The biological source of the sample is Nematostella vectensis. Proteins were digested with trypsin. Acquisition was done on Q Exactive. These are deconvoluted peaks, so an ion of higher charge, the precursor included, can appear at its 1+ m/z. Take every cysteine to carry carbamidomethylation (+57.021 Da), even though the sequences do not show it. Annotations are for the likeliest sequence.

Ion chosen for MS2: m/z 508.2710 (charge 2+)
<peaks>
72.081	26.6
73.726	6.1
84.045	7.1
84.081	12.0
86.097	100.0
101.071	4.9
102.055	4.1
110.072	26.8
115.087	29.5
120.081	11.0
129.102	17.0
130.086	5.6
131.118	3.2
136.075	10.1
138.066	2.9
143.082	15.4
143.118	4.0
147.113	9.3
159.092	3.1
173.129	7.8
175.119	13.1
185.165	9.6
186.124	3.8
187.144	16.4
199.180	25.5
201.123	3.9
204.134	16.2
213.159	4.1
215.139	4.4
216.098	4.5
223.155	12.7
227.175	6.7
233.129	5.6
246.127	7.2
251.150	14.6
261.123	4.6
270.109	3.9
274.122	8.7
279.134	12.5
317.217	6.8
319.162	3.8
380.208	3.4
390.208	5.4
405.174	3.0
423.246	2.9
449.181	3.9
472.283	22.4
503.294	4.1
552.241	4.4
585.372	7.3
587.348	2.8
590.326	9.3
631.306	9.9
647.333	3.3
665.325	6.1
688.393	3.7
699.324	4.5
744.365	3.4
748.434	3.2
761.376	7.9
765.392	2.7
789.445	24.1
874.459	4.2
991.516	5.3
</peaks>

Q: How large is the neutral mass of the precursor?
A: 1014.527 Da, the result of (m/z minus 1.00728) times 2.

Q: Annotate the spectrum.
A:
m/z 86.097: imm L/I
m/z 110.072: imm H
m/z 129.102: y1-H2O
m/z 204.134: y2
m/z 251.150: b2
m/z 223.155: a2
m/z 84.081: imm K-NH3
m/z 120.081: imm F
m/z 147.113: y1
m/z 317.217: y3
m/z 130.086: y1-NH3
m/z 699.324: b5
m/z 449.181: internal FWD
m/z 186.124: y2-H2O
m/z 380.208: b3-H2O
m/z 159.092: imm W
m/z 765.392: y6

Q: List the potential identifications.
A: HLFWDIGK
Certainty: 98%

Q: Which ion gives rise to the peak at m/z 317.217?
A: The peak at m/z 317.217 comes from y3, that is, the last 3 residues (IGK), charge 1+.

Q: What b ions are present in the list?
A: b2 and b5.